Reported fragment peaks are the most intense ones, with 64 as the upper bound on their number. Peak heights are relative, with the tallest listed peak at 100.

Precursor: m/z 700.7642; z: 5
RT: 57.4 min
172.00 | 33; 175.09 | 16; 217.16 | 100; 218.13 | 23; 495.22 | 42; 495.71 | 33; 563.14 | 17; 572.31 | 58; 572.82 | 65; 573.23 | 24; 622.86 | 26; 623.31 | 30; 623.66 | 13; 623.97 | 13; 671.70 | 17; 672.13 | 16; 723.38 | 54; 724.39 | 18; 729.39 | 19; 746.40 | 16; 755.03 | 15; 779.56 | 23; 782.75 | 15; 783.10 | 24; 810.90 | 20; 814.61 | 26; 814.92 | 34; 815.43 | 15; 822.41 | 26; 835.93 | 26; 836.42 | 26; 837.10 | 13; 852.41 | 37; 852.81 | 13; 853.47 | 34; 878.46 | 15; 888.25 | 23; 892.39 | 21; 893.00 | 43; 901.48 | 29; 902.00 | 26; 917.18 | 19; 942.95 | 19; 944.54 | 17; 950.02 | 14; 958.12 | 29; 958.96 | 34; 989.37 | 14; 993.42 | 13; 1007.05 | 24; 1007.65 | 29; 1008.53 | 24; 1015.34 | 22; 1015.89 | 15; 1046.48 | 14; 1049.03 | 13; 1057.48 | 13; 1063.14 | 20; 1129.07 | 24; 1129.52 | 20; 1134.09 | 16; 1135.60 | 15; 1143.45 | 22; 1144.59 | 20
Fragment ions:
y1 175.09
y6 723.38
y7 852.41
y8 989.37
y8(2+) 495.22
y9 1046.48
y10 1143.45
y10(2+) 572.31
y11(2+) 622.86
y19(2+) 1049.03
b14(2+) 835.93
b15(2+) 901.48
b16(2+) 958.12
b19(2+) 1129.07
a2 217.16
y6 isotope 724.39
y10 isotope 1144.59
Plausible peptides:
* MIKNFDRENVRIPGMLIIDTPGHESFSNLR 90%
Explained intensity: 34%

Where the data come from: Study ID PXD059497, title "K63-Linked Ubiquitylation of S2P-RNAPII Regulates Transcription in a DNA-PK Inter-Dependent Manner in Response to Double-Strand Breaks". Origin (species): Homo sapiens. Cleavage enzyme: trypsin. Note that the data were acquired on Orbitrap Fusion Lumos with HCD fragmentation. Low-resolution MS/MS; allow 0.5 m/z on fragment masses.